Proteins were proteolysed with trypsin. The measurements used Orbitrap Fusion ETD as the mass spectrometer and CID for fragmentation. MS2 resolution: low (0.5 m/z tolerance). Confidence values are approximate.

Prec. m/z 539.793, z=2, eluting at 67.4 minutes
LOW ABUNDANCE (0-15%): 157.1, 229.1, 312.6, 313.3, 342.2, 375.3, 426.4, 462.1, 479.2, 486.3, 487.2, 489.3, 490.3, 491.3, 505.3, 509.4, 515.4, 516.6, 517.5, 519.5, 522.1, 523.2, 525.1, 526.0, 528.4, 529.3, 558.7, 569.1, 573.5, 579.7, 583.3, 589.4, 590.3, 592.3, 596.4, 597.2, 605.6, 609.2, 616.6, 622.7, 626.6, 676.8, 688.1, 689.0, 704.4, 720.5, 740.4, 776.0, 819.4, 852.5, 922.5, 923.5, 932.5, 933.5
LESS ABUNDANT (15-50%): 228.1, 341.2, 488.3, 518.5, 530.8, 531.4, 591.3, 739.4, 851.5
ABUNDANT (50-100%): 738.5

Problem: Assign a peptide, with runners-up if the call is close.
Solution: [+43.0058]-LAIFTDDIK (good, 90%)

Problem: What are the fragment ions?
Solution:
157.1  b1
228.1  b2
313.3  a3
341.2  b3
375.3  y3
426.4  y7++
488.3  b4
489.3  b4 13C
490.3  y4
491.3  y4 13C
530.8  precursor-H2O++
589.4  b5
590.3  b5 13C
591.3  y5
592.3  y5 13C
704.4  b6
738.5  y6
739.4  y6 13C
819.4  b7
851.5  y7
852.5  y7 13C
922.5  y8
923.5  y8 13C
932.5  b8
933.5  b8 13C